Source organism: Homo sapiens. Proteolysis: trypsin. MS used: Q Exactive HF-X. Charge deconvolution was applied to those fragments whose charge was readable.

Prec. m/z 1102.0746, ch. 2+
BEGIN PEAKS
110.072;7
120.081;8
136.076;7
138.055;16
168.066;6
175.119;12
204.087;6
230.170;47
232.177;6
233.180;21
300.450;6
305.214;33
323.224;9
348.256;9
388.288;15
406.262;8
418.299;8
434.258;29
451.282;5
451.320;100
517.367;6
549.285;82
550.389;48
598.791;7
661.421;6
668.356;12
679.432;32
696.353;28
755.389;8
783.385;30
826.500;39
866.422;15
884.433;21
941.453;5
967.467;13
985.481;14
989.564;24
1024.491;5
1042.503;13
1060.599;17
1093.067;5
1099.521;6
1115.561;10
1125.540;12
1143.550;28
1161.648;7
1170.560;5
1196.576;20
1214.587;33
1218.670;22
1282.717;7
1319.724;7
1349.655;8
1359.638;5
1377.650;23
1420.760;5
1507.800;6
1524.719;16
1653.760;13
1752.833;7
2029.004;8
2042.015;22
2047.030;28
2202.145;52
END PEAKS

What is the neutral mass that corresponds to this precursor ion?
2202.135 Da [(m/z − 1.00728) × 2].

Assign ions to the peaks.
imm. F at 120.081, imm. Y at 136.076, cleaved tag at 305.214, a1+ at 406.262, b1+ at 434.258, y1+ at 451.320, b2+ at 549.285, y2+ at 550.389, y3-H2O+ at 661.421, a3+ at 668.356, y3+ at 679.432, b3+ at 696.353, a4+ at 755.389, b4+ at 783.385, y4+ at 826.500, b5-H2O+ at 866.422, b5+ at 884.433, b6-H2O+ at 967.467, b6+ at 985.481, y5+ at 989.564, b7-H2O+ at 1024.491, b7+ at 1042.503, y6+ at 1060.599, p-H2O++ at 1093.067, a8+ at 1115.561, b8-H2O+ at 1125.540, b8+ at 1143.550, y7+ at 1161.648, b9-H2O+ at 1196.576, b9+ at 1214.587, y8+ at 1218.670, y9+ at 1319.724, a10+ at 1349.655, b10-H2O+ at 1359.638, b10+ at 1377.650, y10+ at 1420.760, y11+ at 1507.800, b11+ at 1524.719, b12+ at 1653.760, b13+ at 1752.833

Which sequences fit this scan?
[TMTpro]-EDFSTTGTAYFEVK[TMTpro]
Estimated confidence: 99%
Lower-ranked matches: none